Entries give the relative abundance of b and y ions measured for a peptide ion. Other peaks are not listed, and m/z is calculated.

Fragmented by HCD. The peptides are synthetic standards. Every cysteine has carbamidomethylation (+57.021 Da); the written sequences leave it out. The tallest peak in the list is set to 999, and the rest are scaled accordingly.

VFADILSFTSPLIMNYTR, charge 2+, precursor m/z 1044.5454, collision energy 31
175.119	397	y1
247.144	999	b2
318.181	251	b3
433.208	839	b4
439.230	217	y3
546.292	268	b5
553.273	248	y4
684.313	280	y5
1007.534	558	y8
1094.566	769	y9
1195.614	859	y10
1342.682	546	y11
1429.714	954	y12
1542.798	354	y13

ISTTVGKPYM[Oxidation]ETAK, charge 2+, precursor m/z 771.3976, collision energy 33
147.113	257	y1
201.123	329	b2
218.150	205	y2
302.171	47	b3
319.198	183	y3
403.219	140	b4
448.240	108	y4
492.247	16	y8²⁺
502.287	103	b5
520.758	57	y9²⁺
559.309	25	b6
570.292	106	y10²⁺
595.276	64	y5
612.302	17	b11²⁺
620.816	130	y11²⁺
662.826	71	b12²⁺
671.340	248	y12²⁺
687.404	55	b7
698.345	14	b13²⁺
714.856	319	y13²⁺
758.339	52	y6
784.456	13	b8
855.392	999	y7
947.520	22	b9
983.487	131	y8
1040.508	703	y9
1094.555	19	b10
1139.577	193	y10
1223.598	20	b11
1240.624	85	y11
1324.645	14	b12
1341.672	42	y12
1395.682	24	b13
1428.704	22	y13

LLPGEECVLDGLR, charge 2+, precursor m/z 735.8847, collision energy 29
175.119	20	y1
227.175	28	b2
336.706	2	y6²⁺
345.224	89	y3
416.721	2	y7²⁺
460.251	40	y4
481.242	2	y8²⁺
573.336	48	y5
622.801	999	y11²⁺
672.404	34	y6
679.343	25	y12²⁺
832.435	67	y7
961.477	62	y8
1090.520	36	y9
1147.541	87	y10
1244.594	151	y11

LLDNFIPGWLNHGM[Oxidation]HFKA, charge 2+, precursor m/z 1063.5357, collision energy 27
603.314	479	b5
705.840	214	y12²⁺
706.334	153	y6
716.398	228	b6
762.382	40	y13²⁺
843.393	41	y7
892.938	95	y15²⁺
950.452	34	y16²⁺
957.436	34	y8
1019.012	114	b17²⁺
1070.520	33	y9
1313.621	35	y11
1410.674	999	y12

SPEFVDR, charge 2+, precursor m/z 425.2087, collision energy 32
175.119	386	y1
185.092	264	b2
268.645	3	y4²⁺
290.146	147	y2
314.135	102	b3
381.693	498	y6²⁺
389.214	275	y3
461.203	9	b4
536.283	981	y4
665.325	999	y5
675.298	23	b6
762.378	91	y6

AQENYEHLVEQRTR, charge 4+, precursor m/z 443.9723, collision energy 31
175.119	140	y1
200.103	268	b2
276.167	46	y2
280.667	543	y4²⁺
345.188	100	y5²⁺
346.865	286	y8³⁺
389.879	34	y9³⁺
394.722	365	y6²⁺
444.234	328	y10³⁺
451.264	669	y7²⁺
482.248	147	y11³⁺
519.794	999	y8²⁺
525.262	75	y12³⁺
560.326	29	y4
584.315	707	y9²⁺
665.847	564	y10²⁺
689.369	29	y5
722.868	284	y11²⁺
787.390	49	y12²⁺
788.437	39	y6

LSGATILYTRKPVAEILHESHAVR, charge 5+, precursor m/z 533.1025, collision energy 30
175.119	90	y1
201.123	216	b2
241.645	13	y4²⁺
258.145	27	b3
285.161	35	y5²⁺
329.182	18	b4
345.224	59	y3
349.683	23	y6²⁺
402.240	31	b11³⁺
418.212	181	y7²⁺
430.230	60	b5
474.754	73	y8²⁺
482.283	59	y4
486.600	102	y13³⁺
531.296	94	y9²⁺
543.314	22	b6
569.315	135	y5
595.817	53	y10²⁺
615.015	141	y16³⁺
631.336	140	y11²⁺
669.369	591	y17³⁺
680.870	35	y12²⁺
698.358	164	y6
707.064	999	y18³⁺
729.397	149	y13²⁺
744.759	427	y19³⁺
773.094	36	b21³⁺
778.441	367	y20³⁺
802.120	78	y21³⁺
821.127	89	y22³⁺
835.417	130	y7
948.501	36	y8